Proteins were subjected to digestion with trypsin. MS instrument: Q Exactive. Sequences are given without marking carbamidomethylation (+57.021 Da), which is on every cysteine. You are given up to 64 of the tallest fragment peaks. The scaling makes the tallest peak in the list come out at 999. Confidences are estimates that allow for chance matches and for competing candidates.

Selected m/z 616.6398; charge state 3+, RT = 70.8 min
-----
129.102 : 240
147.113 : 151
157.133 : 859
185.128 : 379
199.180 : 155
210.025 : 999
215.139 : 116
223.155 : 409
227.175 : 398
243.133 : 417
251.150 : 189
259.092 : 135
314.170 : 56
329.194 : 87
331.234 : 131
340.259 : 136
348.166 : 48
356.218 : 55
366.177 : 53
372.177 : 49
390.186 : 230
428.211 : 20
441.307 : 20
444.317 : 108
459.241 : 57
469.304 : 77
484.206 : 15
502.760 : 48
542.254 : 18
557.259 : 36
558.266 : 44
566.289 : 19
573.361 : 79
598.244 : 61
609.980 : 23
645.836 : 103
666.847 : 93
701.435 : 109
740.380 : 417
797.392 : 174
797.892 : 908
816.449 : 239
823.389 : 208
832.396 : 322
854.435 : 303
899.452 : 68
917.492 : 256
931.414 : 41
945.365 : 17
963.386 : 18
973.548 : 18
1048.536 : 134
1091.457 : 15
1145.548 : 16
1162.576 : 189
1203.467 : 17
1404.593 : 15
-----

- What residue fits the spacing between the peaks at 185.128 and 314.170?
  Spacing 129.042 -> glutamate (E), residue mass 129.043.

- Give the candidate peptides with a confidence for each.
  ALEDEKNMTDQELAIK (99%)

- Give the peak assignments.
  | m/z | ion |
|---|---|
| 147.113 | y1 +K |
| 331.234 | y3 +AI |
| 444.317 | y4 +L |
| 573.361 | y5 +E |
| 816.449 | y7 +DQ |
| 917.492 | y8 +T |
| 1048.536 | y9 +M |
| 1162.576 | y10 +N |
| 645.836 | y11²⁺ +K |
| 832.396 | y14²⁺ +EDE |
| 185.128 | b2 +AL |
| 314.170 | b3 +E |
| 931.414 | b8 |
| 1404.593 | b12 |
| 129.102 | y1-H2O |
| 1145.548 | y10-NH3 |
| 823.389 | y14-H2O²⁺ |
| 157.133 | a2 |

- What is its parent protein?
  26S proteasome non-ATPase regulatory subunit 14 (rpn-11, O76577), residues 260 to 275.

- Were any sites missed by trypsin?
  After K6; 1 in total.

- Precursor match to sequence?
  Calc. m/z 616.6400, error -0.4 ppm.